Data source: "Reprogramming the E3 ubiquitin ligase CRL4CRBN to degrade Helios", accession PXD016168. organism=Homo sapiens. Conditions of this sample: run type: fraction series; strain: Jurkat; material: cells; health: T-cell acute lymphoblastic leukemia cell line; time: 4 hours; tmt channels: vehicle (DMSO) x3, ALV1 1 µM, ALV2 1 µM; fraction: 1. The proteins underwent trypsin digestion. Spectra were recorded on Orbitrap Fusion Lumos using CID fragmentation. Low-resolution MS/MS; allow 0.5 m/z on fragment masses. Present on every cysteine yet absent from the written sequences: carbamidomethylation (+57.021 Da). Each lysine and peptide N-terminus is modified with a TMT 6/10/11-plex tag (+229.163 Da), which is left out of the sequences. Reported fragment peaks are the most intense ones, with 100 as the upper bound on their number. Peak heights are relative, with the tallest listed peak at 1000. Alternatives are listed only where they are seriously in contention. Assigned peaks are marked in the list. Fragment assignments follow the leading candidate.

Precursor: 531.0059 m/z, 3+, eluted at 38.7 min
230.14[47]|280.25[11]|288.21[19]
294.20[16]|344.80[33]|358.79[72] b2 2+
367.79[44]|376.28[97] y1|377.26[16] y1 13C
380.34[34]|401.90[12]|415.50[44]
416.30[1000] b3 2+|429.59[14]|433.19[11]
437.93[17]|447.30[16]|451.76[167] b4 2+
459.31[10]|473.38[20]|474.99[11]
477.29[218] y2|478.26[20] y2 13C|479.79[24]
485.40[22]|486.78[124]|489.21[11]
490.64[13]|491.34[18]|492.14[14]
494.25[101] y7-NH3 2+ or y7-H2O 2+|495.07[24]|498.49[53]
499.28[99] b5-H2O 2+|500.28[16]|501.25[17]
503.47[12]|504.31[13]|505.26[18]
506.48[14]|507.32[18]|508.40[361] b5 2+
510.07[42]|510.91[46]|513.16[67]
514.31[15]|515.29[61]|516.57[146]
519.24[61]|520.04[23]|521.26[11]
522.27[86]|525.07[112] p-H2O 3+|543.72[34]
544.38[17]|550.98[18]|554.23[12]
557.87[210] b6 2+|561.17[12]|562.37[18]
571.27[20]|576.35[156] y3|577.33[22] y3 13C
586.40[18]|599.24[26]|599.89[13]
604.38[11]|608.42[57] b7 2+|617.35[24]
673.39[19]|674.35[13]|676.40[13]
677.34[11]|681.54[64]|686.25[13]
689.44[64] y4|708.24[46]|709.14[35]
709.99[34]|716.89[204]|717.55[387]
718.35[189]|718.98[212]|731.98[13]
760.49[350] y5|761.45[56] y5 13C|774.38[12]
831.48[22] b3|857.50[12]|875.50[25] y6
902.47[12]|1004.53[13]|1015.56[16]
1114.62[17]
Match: KEDALVTK
Certainty: 0.99
Mods: only the fixed ones
Formula: C63[13C]12H130N13[15N]3O20
Theoretical neutral mass: 1589.9961 Da
Bond coverage: 6 of 7
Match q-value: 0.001
From protein: rRNA 2'-O-methyltransferase fibrillarin (FBL, P22087)
Protein positions: 102-109
Organism: Homo sapiens
Termini: one end was not made by the enzyme